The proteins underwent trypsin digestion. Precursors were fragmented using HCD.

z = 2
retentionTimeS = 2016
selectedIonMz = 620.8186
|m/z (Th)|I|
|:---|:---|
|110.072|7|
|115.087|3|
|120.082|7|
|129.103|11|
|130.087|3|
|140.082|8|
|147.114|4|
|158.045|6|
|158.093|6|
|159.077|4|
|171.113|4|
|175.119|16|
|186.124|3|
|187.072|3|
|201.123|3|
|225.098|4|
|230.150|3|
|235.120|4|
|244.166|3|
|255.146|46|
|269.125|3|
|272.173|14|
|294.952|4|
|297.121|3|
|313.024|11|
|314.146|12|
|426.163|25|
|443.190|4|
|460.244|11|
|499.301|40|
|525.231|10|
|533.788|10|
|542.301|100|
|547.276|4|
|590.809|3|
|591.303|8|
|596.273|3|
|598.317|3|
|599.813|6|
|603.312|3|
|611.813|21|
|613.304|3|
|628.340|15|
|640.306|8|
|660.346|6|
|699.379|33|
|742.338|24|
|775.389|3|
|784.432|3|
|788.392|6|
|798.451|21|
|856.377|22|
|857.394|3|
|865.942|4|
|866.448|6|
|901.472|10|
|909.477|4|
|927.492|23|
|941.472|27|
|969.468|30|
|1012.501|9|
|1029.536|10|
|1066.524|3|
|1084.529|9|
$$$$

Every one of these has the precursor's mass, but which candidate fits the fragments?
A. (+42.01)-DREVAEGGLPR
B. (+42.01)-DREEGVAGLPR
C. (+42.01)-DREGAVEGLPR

Answer: A

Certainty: 99%
Peak identities: b(1) at 158.045, y(1)-NH3 at 158.093, int. EG-CO at 159.077, int. VA at 171.113, y(1) at 175.119, int. EG at 187.072, y(2)-NH3 at 255.146, y(2) at 272.173, b(2)-NH3 at 297.121, b(2) at 314.146, b(3)-NH3 at 426.163, b(3) at 443.190, y(5) at 499.301, b(4)-NH3 at 525.231, y(10)-NH3++ at 533.788, y(10)++ at 542.301, b(5)-NH3 at 596.273, parent-H2O++ at 611.813, b(5) at 613.304, y(6) at 628.340, y(7) at 699.379, b(6) at 742.338, y(8) at 798.451, b(8) at 856.377, y(9)-H2O at 909.477, y(9) at 927.492, a(9) at 941.472, b(9) at 969.468, b(10) at 1066.524